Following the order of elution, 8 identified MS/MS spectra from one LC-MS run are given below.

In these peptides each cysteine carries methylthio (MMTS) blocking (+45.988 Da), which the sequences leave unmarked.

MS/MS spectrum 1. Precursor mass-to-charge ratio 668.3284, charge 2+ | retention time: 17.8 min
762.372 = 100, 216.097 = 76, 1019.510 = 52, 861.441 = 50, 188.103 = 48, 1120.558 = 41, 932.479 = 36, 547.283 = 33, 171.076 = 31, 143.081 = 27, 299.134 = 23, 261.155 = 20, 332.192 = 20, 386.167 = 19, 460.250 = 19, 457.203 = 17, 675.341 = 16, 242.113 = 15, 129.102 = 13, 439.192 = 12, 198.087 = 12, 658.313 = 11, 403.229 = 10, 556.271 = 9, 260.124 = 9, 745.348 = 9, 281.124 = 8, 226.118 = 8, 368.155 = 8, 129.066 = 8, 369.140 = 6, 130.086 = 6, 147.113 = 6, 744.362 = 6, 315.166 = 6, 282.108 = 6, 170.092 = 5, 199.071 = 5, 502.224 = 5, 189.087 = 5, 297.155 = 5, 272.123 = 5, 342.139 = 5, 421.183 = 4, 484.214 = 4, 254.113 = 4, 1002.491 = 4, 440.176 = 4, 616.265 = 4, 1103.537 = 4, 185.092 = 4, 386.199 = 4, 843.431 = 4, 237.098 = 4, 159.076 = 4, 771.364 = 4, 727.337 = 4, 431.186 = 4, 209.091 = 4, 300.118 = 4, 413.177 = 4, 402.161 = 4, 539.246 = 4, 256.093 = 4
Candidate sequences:
  NTTSAVSQSGAANK (99%)
Neutral mass: 1334.642 Da
Stretches of unproven order: N1-T2
Fragment annotation:
- int GA, 129.07
- y1-H2O+, 129.10
- y1-NH3+, 130.09
- int AA, 143.08
- y1+, 147.11
- int SA, 159.08
- int TS-H2O, 171.08
- a2+, 188.10
- int TS, 189.09
- b2-H2O+, 198.09
- b2-NH3+, 199.07
- b2+, 216.10
- int TSA-H2O, 242.11
- int TSA, 260.12
- y2+, 261.16
- b3-H2O+, 299.13
- b3-NH3+, 300.12
- y3-NH3+, 315.17
- y3+, 332.19
- b4-H2O+, 386.17
- y4-NH3+, 386.20
- y4+, 403.23
- b5-H2O+, 457.20
- y5+, 460.25
- y6+, 547.28
- b6-H2O+, 556.27
- y7-NH3+, 658.31
- y7+, 675.34
- y8-H2O+, 744.36
- y8-NH3+, 745.35
- y8+, 762.37
- b8-H2O+, 771.36
- y9-H2O+, 843.43
- y9+, 861.44
- y10+, 932.48
- y11-NH3+, 1002.49
- y11+, 1019.51
- y12-NH3+, 1103.54
- y12+, 1120.56

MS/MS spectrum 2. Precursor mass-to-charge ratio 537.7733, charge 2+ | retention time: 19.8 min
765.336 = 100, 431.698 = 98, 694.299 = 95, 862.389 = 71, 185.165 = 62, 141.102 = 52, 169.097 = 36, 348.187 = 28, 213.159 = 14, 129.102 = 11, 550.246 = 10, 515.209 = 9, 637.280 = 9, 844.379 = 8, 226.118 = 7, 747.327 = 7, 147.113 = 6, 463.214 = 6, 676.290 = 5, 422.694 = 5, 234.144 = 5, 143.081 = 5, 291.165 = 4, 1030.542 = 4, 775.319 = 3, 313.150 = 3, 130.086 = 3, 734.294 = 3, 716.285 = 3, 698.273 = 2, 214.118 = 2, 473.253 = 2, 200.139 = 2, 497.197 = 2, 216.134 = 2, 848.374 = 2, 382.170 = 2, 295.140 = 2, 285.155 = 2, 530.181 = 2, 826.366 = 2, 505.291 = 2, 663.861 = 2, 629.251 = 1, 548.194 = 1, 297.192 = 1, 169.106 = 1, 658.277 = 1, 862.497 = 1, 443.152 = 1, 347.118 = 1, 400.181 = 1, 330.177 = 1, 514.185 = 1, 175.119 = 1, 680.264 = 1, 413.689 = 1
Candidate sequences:
  VIPAGSSDGGSK (99%)
Neutral mass: 1073.532 Da
Stretches of unproven order: V1-I2
Fragment annotation:
- y1-H2O+, 129.10
- y1-NH3+, 130.09
- int PA-CO, 141.10
- y1+, 147.11
- int PA, 169.10
- a2+, 185.17
- b2+, 213.16
- y2-H2O+, 216.13
- int PAG, 226.12
- y2+, 234.14
- y3+, 291.17
- int PAGS, 313.15
- y4-H2O+, 330.18
- int GSSD, 347.12
- y4+, 348.19
- int PAGSS, 400.18
- y10-H2O++, 422.69
- y10++, 431.70
- y5+, 463.21
- int PAGSSD, 515.21
- y6+, 550.25
- y7+, 637.28
- y8-H2O+, 676.29
- y8+, 694.30
- y9-H2O+, 747.33
- y9+, 765.34
- y10-H2O+, 844.38
- y10+, 862.39

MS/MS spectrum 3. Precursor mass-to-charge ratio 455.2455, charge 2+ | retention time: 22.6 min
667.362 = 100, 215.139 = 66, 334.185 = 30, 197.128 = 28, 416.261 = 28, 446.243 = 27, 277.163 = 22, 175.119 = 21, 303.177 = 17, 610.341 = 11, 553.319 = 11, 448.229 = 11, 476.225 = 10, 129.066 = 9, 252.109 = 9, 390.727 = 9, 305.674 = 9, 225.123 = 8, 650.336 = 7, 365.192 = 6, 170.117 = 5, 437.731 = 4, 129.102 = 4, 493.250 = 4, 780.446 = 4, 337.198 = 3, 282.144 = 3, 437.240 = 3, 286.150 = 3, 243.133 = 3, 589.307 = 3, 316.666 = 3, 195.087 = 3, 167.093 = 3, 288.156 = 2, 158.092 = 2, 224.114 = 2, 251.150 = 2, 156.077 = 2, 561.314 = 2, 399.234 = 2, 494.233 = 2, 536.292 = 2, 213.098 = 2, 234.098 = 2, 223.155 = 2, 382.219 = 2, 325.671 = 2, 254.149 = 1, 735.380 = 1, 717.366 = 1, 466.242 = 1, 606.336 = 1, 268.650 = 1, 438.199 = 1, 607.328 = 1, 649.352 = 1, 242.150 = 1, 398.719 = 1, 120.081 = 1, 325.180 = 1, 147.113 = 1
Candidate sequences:
  EIGGHLQR (90%)
Neutral mass: 908.476 Da
Stretches of unproven order: none
Fragment annotation:
- y1-NH3+, 158.09
- int GH-CO, 167.09
- y1+, 175.12
- int GH, 195.09
- a2+, 215.14
- int HL-CO, 223.16
- b2-H2O+, 225.12
- int LQ, 242.15
- b2+, 243.13
- int HL, 251.15
- int GGH, 252.11
- y4-NH3++, 268.65
- y4++, 277.16
- b3-H2O+, 282.14
- y2-NH3+, 286.15
- y2+, 303.18
- y5++, 305.67
- y6-NH3++, 325.67
- y6++, 334.19
- int IGGH, 365.19
- y7++, 390.73
- y3-NH3+, 399.23
- y3+, 416.26
- precursor-H2O++, 446.24
- a5+, 466.24
- b5-H2O+, 476.23
- b5+, 494.23
- y4-NH3+, 536.29
- y4+, 553.32
- b6-H2O+, 589.31
- y5+, 610.34
- y6-NH3+, 650.34
- y6+, 667.36
- b7-H2O+, 717.37
- b7+, 735.38
- y7+, 780.45

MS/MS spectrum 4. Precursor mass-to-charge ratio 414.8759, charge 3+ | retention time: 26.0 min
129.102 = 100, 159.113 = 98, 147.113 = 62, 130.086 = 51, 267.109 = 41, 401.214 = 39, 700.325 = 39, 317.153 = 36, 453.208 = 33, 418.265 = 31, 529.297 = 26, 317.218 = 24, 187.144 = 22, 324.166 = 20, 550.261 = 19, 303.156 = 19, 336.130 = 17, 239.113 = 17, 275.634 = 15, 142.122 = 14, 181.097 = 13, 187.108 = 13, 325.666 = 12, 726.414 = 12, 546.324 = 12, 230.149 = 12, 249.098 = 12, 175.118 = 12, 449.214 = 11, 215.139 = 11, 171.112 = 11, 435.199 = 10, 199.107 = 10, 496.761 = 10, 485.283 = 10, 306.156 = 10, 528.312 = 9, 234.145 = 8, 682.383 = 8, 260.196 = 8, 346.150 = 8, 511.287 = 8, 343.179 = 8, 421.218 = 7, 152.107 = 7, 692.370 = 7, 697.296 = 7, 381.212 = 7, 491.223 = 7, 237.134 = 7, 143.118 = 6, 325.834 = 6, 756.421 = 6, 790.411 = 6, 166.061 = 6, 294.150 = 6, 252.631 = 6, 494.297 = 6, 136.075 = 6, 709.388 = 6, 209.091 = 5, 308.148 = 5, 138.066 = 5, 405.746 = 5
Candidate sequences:
  SVHEPM[Oxidation]QTGLK (99%)
Neutral mass: 1241.606 Da
Stretches of unproven order: S1-V2
Fragment annotation:
- y1-H2O+, 129.10
- y1-NH3+, 130.09
- int GL-CO, 143.12
- y1+, 147.11
- y3++, 159.11
- int GL, 171.11
- b2+, 187.11
- int VH, 237.13
- int HE-CO, 239.11
- int HE-H2O, 249.10
- y2+, 260.20
- int HE, 267.11
- b5++, 275.63
- b3-H2O+, 306.16
- y3+, 317.22
- b3+, 324.17
- y4+, 418.27
- b4-H2O+, 435.20
- b4+, 453.21
- y5-H2O+, 528.31
- y5-NH3+, 529.30
- y5+, 546.32
- b5+, 550.26
- b6+, 697.30
- y7-CH4SO+, 726.41
- y7+, 790.41

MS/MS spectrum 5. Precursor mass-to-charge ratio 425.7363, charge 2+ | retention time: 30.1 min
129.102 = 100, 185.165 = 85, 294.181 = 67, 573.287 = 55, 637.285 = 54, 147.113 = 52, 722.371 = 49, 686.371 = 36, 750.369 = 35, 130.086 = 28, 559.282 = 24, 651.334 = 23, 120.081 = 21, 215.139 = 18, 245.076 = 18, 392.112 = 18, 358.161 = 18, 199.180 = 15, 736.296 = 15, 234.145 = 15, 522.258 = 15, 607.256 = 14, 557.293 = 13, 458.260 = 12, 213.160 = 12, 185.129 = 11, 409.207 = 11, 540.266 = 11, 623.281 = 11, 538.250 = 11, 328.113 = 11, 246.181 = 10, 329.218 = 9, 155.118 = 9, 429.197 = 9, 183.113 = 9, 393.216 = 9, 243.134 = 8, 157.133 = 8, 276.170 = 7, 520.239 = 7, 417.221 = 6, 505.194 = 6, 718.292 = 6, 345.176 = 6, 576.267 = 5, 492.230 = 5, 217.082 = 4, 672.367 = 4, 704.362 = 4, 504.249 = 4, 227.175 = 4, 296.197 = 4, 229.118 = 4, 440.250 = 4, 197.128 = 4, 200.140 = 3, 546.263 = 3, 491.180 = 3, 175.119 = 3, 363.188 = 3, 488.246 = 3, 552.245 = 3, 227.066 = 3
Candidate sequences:
  KALEDFK (99%)
Neutral mass: 849.458 Da
Stretches of unproven order: none
Fragment annotation:
- imm F, 120.08
- y1-H2O+, 129.10
- y1-NH3+, 130.09
- y1+, 147.11
- b2-NH3+, 183.11
- b2+, 200.14
- y2-H2O+, 276.17
- y2+, 294.18
- b3-NH3+, 296.20
- int LED, 358.16
- y3+, 409.21
- precursor-NH3++, 417.22
- int ALED, 429.20
- y4-H2O+, 520.24
- y4+, 538.25
- b5-NH3+, 540.27
- b5+, 557.29
- y5+, 651.33
- b6+, 704.36
- y6+, 722.37

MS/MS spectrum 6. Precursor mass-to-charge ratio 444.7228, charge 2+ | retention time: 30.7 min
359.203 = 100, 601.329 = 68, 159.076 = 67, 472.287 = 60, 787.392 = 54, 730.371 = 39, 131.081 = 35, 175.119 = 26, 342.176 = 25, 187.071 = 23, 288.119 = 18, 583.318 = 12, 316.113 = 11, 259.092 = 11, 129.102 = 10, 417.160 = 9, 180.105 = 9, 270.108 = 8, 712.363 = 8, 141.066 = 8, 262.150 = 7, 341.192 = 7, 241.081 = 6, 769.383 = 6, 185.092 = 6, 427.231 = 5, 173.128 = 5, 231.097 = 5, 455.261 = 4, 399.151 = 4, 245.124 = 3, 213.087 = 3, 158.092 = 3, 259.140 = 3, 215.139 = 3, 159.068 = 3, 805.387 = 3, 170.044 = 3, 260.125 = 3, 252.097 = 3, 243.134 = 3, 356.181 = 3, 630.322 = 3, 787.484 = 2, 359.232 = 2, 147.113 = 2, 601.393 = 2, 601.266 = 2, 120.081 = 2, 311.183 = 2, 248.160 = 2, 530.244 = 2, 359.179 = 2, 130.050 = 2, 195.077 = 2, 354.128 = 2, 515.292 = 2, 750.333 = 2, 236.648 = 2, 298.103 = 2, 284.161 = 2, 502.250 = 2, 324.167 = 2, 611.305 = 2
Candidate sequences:
  TGEELPSR (99%)
Neutral mass: 887.431 Da
Stretches of unproven order: none
Fragment annotation:
- a2+, 131.08
- b2-H2O+, 141.07
- y1-NH3+, 158.09
- b2+, 159.08
- y1+, 175.12
- int PS, 185.09
- int GE, 187.07
- int EL-CO, 215.14
- int EE-CO, 231.10
- y4++, 236.65
- int EE-H2O, 241.08
- int EL, 243.13
- y2-NH3+, 245.12
- int EE, 259.09
- a3+, 260.13
- y2+, 262.15
- b3-H2O+, 270.11
- b3+, 288.12
- int GEE-H2O, 298.10
- int GEE, 316.11
- y3-H2O+, 341.19
- y3-NH3+, 342.18
- y3+, 359.20
- b4-H2O+, 399.15
- b4+, 417.16
- y4-NH3+, 455.26
- y4+, 472.29
- a5+, 502.25
- b5+, 530.24
- y5-H2O+, 583.32
- y5+, 601.33
- y6-H2O+, 712.36
- y6+, 730.37
- y7-H2O+, 769.38
- y7+, 787.39

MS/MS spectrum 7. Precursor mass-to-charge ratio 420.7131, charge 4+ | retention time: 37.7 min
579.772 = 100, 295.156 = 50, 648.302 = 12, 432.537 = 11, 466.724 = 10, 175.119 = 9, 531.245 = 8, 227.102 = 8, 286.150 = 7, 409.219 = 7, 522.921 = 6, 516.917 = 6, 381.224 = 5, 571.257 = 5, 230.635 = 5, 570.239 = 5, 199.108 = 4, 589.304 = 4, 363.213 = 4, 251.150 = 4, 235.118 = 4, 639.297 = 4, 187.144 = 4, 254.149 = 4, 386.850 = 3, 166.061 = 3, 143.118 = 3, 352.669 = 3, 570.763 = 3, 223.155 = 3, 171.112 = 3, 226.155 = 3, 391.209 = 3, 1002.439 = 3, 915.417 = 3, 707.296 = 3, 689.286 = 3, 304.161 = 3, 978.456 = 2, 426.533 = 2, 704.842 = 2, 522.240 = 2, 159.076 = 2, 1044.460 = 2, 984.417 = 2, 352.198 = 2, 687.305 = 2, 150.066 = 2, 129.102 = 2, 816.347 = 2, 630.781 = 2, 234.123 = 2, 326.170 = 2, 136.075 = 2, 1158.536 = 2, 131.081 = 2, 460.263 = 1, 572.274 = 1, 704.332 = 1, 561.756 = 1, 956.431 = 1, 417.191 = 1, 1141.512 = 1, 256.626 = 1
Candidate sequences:
  LGTIHPEVEDERER (99%)
Neutral mass: 1678.823 Da
Stretches of unproven order: none
Fragment annotation:
- int GT-CO, 131.08
- a2+, 143.12
- int GT, 159.08
- b2+, 171.11
- y1+, 175.12
- int PE-CO, 199.11
- int IH-CO, 223.16
- int PE, 227.10
- y3++, 230.64
- int HP, 235.12
- int IH, 251.15
- b3-H2O+, 254.15
- y2-H2O+, 286.15
- y4++, 295.16
- y2+, 304.16
- int PEV, 326.17
- int TIH, 352.20
- y5++, 352.67
- y9+++, 386.85
- int GTIH, 409.22
- y6++, 417.19
- y10+++, 432.54
- y3+, 460.26
- y7++, 466.72
- y8-H2O++, 522.24
- y13+++, 522.92
- y8++, 531.25
- int PEVED, 570.24
- y9-H2O++, 570.76
- y9-NH3++, 571.26
- y4-NH3+, 572.27
- y9++, 579.77
- y4+, 589.30
- y10-H2O++, 639.30
- y10++, 648.30
- y5-NH3+, 687.31
- y5+, 704.33
- y11++, 704.84
- y6-NH3+, 816.35
- y7-NH3+, 915.42
- y8-NH3+, 1044.46
- y9-NH3+, 1141.51
- y9+, 1158.54

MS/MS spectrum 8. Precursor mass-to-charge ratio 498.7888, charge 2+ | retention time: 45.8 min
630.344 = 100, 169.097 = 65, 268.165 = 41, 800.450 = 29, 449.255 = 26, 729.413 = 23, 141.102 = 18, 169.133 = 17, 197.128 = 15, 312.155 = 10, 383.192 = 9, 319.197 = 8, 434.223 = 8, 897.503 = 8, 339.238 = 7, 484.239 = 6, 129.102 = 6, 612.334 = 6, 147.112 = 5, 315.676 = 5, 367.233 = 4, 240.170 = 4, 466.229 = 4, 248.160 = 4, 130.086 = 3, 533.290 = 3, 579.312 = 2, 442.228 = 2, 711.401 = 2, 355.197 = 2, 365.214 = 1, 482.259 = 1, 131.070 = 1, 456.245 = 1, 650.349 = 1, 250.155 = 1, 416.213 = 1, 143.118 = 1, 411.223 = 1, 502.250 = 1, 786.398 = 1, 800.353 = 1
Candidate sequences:
  VPAVPVDATK (99%)
Neutral mass: 995.563 Da
Stretches of unproven order: none
Fragment annotation:
- y1-H2O+, 129.10
- y1-NH3+, 130.09
- int PA-CO, 141.10
- y1+, 147.11
- int PA, 169.10
- a2+, 169.13
- b2+, 197.13
- a3+, 240.17
- y2+, 248.16
- b3-H2O+, 250.16
- b3+, 268.17
- int PVD, 312.16
- y6++, 315.68
- y3+, 319.20
- a4+, 339.24
- y7++, 365.21
- b4+, 367.23
- int PVDA, 383.19
- int VPVD, 411.22
- y4-H2O+, 416.21
- y4+, 434.22
- y9++, 449.26
- int PVDAT, 484.24
- y5+, 533.29
- int PAVPVD, 579.31
- y6-H2O+, 612.33
- y6+, 630.34
- y7-H2O+, 711.40
- y7+, 729.41
- y8+, 800.45
- y9+, 897.50

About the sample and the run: The biological material was derived from Marchantia polymorpha. Digested with trypsin. The measurements used Orbitrap Exploris 480 as the mass spectrometer and HCD for fragmentation.